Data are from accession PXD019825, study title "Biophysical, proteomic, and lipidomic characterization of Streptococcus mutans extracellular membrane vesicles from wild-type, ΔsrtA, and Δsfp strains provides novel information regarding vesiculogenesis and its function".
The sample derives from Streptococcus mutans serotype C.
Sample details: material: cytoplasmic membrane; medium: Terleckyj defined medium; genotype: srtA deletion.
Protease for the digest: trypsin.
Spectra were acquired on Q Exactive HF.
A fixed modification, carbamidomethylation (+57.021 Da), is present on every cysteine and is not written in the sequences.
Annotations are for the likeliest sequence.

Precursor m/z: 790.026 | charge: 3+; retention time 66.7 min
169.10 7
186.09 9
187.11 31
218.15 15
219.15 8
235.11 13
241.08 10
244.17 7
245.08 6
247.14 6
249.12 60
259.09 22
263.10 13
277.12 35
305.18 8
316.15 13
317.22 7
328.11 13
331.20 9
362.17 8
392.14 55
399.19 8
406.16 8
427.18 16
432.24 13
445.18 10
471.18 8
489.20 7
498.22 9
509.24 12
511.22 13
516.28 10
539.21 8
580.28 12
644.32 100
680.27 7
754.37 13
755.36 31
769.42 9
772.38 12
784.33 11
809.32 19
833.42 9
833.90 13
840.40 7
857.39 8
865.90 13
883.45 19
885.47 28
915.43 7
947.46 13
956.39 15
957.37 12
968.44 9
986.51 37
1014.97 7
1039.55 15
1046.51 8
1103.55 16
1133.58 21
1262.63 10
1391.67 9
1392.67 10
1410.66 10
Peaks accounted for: 218.15 = y2+; 249.12 = a2+; 277.12 = b2+; 305.18 = y3+; 362.17 = int DFV; 392.14 = b3+; 509.24 = y5+; 511.22 = a4+; 539.21 = b4+; 580.28 = y6+; 769.42 = y9-CH4SO+; 833.42 = y9+; 833.90 = y17-CH4SO++; 857.39 = y17-NH3++; 865.90 = y17++; 915.43 = y18++; 947.46 = y10+; 1039.55 = y12-CH4SO+; 1103.55 = y12+
Call: FEDFVFNDNHGVNGPVAGM(ox)SAK (99%)
Chemical formula: C104H150N28O34S | Theoretical neutral mass: 2367.0590 Da | Explained intensity: 33% | Cleavages seen: 11 of 21 | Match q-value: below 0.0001 | From protein: Aldehyde-alcohol dehydrogenase (adhE, A0AAX1K2M4) | Location: 293-314 | Protein's organism: Streptococcus mutans | Measured neutral mass: 2367.056 Da